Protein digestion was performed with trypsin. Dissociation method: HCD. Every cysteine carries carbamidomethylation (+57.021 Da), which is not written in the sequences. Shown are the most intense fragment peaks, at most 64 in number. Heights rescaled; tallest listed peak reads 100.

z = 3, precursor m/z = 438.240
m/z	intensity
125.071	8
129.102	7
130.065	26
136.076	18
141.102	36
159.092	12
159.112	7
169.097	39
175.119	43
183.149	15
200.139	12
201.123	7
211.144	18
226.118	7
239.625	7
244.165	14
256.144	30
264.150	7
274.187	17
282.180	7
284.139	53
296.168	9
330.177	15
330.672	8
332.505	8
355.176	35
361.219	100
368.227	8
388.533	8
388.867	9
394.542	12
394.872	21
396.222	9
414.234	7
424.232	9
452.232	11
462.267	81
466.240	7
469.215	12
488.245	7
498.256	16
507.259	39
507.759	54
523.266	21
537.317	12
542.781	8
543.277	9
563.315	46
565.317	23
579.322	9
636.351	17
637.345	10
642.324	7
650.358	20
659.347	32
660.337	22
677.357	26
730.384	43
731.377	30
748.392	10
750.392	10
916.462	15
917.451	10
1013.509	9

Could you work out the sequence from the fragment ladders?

Precursor m/z = 438.240, charge = 3+, neutral mass = 1311.698 Da.

Beginning at water plus a proton (19.018), read the y ions from the C-terminus:
y1 175.119: +156.101 = R
y2 274.187: +99.068 = V
y3 361.219: +87.032 = S
y4 462.267: +101.048 = T
y5 563.315: +101.048 = T
y6 677.357: +114.042 = N
y7 748.392: +71.035 = A
Difference between MH+ and the last y ion: 564.31 = a gap, not read here

b series, reading in from the N-terminus, initial value a proton (1.007):
b2 211.144: +210.137 = a gap, perhaps L/I + P
b3 282.180: +71.036 = A
b5 565.317: +283.137 = a gap, perhaps P + W
b6 636.351: +71.034 = A
b7 750.392: +114.041 = N

These steps get as far as {210.137}A{283.137}ANTTSVR, leaving the gaps open.

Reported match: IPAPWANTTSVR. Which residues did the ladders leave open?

- IP: calculated 210.137, observed 210.137
- PW: calculated 283.132, observed 283.137
The whole peptide comes to 1311.694 Da, against 1311.698 measured.

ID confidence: almost certain
Assignments:
  175.119 y1
  274.187 y2
  361.219 y3
  462.267 y4
  563.315 y5
  677.357 y6
  748.392 y7
  211.144 b2
  282.180 b3
  565.317 b5
  636.351 b6
  750.392 b7
  659.347 y6-H2O
  660.337 y6-NH3
  330.177 y6-H2O 2+
  330.672 y6-NH3 2+
  730.384 y7-H2O
  916.462 y8-H2O
  917.451 y8-NH3
  1013.509 y9-H2O
  507.259 y9-H2O 2+
  542.781 y10-H2O 2+
  543.277 y10-NH3 2+
  183.149 a2
  537.317 a5
  141.102 int PA-CO
  169.097 int PA
  256.144 int PW-CO
  284.139 int PW
  355.176 int APW
  452.232 int PAPW
  523.266 int PAPWA
  159.092 W immonium